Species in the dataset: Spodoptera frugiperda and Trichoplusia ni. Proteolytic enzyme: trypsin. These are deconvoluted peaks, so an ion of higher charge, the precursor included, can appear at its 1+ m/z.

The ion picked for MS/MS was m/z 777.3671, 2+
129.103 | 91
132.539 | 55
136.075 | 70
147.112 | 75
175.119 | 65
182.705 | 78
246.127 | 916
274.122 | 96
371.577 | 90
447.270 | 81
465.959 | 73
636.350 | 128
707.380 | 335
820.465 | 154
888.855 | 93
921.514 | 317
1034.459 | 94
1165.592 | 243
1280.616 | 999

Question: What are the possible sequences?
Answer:
1. C(+57.02)IDDETLAAAATFR (99%)

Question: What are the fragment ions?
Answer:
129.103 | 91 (?)
132.539 | 55 (?)
136.075 | 70 (?)
147.112 | 75 (?)
175.119 | 65 (y1)
182.705 | 78 (?)
246.127 | 916 (a2)
274.122 | 96 (b2)
371.577 | 90 (?)
447.270 | 81 (?)
465.959 | 73 (?)
636.350 | 128 (y6)
707.380 | 335 (y7)
820.465 | 154 (y8)
888.855 | 93 (?)
921.514 | 317 (y9)
1034.459 | 94 (?)
1165.592 | 243 (y11)
1280.616 | 999 (y12)